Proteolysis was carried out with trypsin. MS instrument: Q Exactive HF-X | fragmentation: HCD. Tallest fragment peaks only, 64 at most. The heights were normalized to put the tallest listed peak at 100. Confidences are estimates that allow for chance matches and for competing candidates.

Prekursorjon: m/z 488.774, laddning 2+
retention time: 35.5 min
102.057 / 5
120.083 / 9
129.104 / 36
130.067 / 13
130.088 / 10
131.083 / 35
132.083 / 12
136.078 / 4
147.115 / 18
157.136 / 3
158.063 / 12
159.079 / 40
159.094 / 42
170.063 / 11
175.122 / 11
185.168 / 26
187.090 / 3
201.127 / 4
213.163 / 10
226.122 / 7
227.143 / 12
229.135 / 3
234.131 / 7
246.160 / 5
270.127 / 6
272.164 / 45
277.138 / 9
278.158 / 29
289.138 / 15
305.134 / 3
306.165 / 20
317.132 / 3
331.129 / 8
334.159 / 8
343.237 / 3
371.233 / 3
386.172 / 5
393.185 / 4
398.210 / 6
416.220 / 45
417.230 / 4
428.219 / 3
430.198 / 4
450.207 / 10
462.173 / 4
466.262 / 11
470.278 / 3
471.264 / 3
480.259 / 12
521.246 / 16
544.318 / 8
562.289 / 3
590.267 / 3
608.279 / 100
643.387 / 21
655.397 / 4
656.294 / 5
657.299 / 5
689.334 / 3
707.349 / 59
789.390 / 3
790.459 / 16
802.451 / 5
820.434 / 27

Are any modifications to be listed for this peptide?
No, none to report.

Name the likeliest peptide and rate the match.
WFVKPGDK, probability 0.99

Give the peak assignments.
272.164	b4-H2O++
416.220	y4
159.094	imm W
129.104	y1-H2O
643.387	y6
306.165	a2
147.115	y1
790.459	y7
480.259	precursor-NH3++
130.088	y1-NH3
120.083	imm F
544.318	y5
334.159	b2
398.210	y4-H2O
Looks chimeric with: SALVSAGDMK/2 at m/z 489.76, with b2 159.079, y2 278.158, b4 371.233, y3 393.185, y4 450.207, y5 521.246, y6 608.279, y7 707.349, y8 820.434